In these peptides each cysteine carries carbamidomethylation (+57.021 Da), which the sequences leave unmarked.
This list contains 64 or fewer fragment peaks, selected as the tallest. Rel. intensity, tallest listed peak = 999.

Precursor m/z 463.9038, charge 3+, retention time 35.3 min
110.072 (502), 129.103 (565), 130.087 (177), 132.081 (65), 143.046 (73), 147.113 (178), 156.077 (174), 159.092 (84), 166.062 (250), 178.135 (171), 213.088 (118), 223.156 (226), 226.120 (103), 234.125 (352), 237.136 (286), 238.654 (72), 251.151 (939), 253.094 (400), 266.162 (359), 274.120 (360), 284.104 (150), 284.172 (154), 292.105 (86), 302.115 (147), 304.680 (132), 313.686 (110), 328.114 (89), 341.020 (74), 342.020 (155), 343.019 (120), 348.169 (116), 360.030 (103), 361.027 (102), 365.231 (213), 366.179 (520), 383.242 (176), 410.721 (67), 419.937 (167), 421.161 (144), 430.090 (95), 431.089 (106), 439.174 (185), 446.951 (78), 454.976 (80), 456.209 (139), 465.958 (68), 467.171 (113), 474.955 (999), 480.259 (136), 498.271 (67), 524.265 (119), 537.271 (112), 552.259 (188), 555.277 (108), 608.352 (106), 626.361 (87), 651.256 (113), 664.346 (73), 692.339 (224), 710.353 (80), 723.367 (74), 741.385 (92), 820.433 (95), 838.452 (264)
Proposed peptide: LHDWPDDKVHK - confident
Mods: none
Mass error: +4.2 ppm
Intensity explained: 53%
Backbone bonds with an ion: 8 of 10
Taxon: Homo sapiens
Order not shown by the fragments: L1-H2, D7-K8
Labelled peaks: 251.151: b2, 129.103: y1-H2O, 366.179: b3, 110.072: imm. H, 266.162: y2-H2O, 838.452: y7, 223.156: a2, 692.339: int(PDDKVH), 365.231: y3-H2O, 552.259: b4, 439.174: int(HDW), 147.113: y1, 130.087: y1-NH3, 383.242: y3, 284.172: y2, 456.209: int(PDDK), 480.259: int(DKVH), 304.680: y5-H2O++, 524.265: a4, 348.169: b3-H2O, 313.686: y5++, 555.277: int(PDDKV), 608.352: y5-H2O, 820.433: y7-H2O, 741.385: y6, 328.114: int(PDD), 626.361: y5, 159.092: imm. W, 410.721: y7-H2O++

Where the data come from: The specimen is from Homo sapiens. Precursors were fragmented using HCD.